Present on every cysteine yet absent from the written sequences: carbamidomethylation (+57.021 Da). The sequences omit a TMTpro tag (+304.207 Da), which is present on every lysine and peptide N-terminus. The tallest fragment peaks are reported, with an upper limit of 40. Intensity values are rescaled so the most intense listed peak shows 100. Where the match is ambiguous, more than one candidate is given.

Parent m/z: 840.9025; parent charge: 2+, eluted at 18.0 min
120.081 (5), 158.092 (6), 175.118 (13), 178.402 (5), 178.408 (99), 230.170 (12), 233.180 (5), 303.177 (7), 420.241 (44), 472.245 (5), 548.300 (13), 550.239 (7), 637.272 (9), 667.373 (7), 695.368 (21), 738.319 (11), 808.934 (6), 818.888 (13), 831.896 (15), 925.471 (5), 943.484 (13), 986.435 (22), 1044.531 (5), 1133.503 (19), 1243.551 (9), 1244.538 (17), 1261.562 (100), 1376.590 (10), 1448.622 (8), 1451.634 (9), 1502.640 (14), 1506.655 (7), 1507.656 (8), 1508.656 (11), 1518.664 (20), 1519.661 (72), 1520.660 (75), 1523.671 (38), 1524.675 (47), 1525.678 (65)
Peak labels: y1 +R (175.12), y3 +AG (303.18), y5 +SC (550.24), y6 +S (637.27), y7 +T (738.32), y9 +FT (986.44), y10 +F (1133.50), y11 +Q (1261.56), b1 +D (420.24), b2 +Q (548.30), b3 +F (695.37), b5 +FT (943.48), b6 +T (1044.53), y1-17 (158.09), y11-18 (1243.55), y11-17 (1244.54), b5-18 (925.47), a3 (667.37), precursor-18^2 (831.90), immonium F (120.08)
Candidate: DQFFTTSSCAGR
Est. probability: 0.99
Mods: only the fixed ones | Formula: C65[13C]7H110N18[15N]2O24S | Cleavages seen: 8 of 11 | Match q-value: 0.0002 | Protein's organism: Homo sapiens | Order not shown by the fragments: F4-T5, S8-C9, A10-G11

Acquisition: Source organism: Homo sapiens. Peptides were generated by digestion with trypsin. Measured on Orbitrap Fusion Lumos (HCD).